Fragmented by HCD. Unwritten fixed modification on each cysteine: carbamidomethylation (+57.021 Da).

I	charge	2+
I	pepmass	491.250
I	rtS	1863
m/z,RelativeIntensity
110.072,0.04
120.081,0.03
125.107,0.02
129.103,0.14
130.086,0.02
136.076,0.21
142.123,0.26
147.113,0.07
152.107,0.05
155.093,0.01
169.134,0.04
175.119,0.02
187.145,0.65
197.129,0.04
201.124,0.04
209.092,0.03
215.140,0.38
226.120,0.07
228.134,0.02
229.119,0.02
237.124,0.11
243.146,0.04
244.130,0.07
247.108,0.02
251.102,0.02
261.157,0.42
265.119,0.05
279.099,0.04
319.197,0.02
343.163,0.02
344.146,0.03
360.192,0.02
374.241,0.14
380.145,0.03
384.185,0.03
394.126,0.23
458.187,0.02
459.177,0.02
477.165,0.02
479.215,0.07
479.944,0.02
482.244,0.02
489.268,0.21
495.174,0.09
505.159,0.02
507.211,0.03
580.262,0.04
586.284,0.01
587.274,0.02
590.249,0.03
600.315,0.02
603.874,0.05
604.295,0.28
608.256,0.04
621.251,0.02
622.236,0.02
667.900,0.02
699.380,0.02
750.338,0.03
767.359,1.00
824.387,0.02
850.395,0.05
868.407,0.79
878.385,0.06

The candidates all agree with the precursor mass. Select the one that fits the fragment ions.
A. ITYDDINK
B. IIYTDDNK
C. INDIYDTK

Option: A; peptide: ITYDDINK. Per candidate, the matched b and y ions number 10 for A, 3 for B and 4 for C.

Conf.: high, 99%
Interpreted peaks: {"147.113": "y1", "261.157": "y2", "374.241": "y3", "489.268": "y4", "604.295": "y5", "767.359": "y6", "384.185": "y6++", "868.407": "y7", "215.140": "b2", "608.256": "b5", "129.103": "y1-H2O", "130.086": "y1-NH3", "243.146": "y2-H2O", "244.130": "y2-NH3", "586.284": "y5-H2O", "587.274": "y5-NH3", "750.338": "y6-NH3", "850.395": "y7-H2O", "197.129": "b2-H2O", "360.192": "b3-H2O", "590.249": "b5-H2O", "187.145": "a2", "580.262": "a5", "482.244": "parent-H2O++", "201.124": "int. DI-CO", "228.134": "int. IN", "229.119": "int. DI", "237.124": "int. TY-CO", "247.108": "int. TY-H2O", "251.102": "int. YD-CO", "265.119": "int. TY", "279.099": "int. YD", "343.163": "int. DIN", "344.146": "int. DDI", "380.145": "int. TYD", "394.126": "int. YDD", "458.187": "int. DDIN", "495.174": "int. TYDD", "507.211": "int. YDDI", "136.076": "Imm-Y"}